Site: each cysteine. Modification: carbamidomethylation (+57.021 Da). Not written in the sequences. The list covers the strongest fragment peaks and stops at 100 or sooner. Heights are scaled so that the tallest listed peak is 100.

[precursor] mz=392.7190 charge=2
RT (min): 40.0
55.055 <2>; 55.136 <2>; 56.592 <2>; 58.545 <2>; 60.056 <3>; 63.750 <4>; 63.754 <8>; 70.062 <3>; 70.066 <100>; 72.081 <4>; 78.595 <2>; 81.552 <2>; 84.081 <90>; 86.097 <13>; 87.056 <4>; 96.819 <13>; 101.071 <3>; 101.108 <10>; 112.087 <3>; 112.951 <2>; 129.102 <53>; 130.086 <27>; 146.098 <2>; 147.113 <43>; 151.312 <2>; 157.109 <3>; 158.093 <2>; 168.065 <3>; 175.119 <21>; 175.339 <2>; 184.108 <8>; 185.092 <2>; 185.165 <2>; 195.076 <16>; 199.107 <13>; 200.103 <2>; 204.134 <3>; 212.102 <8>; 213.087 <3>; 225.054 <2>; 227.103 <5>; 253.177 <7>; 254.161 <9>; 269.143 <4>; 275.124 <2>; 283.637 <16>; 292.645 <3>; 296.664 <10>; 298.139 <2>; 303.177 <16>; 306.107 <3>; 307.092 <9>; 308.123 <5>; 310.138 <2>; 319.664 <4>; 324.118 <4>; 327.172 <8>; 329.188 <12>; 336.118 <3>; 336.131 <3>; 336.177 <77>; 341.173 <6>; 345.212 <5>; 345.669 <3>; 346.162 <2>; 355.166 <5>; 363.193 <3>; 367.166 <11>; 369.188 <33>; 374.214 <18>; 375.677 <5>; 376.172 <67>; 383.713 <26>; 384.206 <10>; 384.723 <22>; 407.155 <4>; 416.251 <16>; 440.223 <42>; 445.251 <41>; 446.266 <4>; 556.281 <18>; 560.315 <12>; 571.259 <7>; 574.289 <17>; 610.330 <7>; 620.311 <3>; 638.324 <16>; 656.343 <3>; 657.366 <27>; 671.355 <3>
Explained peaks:
- imm(P), 70.066
- imm(K-NH3), 84.081
- y1-H2O, 129.102
- y1, 147.113
- b4, 440.223
- b3, 369.188
- y1-NH3, 130.086
- prec-H2O^2, 383.713
- y4, 416.251
- b6, 638.324
- prec-NH3^2, 384.206
- imm(K), 101.108
- b2, 254.161
- b4-NH3^2, 212.102
- a6, 610.330
- y3, 345.212
- b5^2, 269.143
- b6^2, 319.664
- b6-H2O, 620.311
- imm(R-NH3), 112.087
Candidate: RPDAPTK
Probability: 98%
Calculated mass: 783.4239 Da
Precursor mass error: -0.6 ppm
Bonds covered: 5 of 6
Measured neutral mass: 783.423 Da
Stretches of unproven order: R1-P2

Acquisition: Recorded for this sample: organism: Synechococcus; treatment: uninfected. Enzymatic digestion was performed using trypsin. The spectra come from Q Exactive, and fragmentation was by HCD.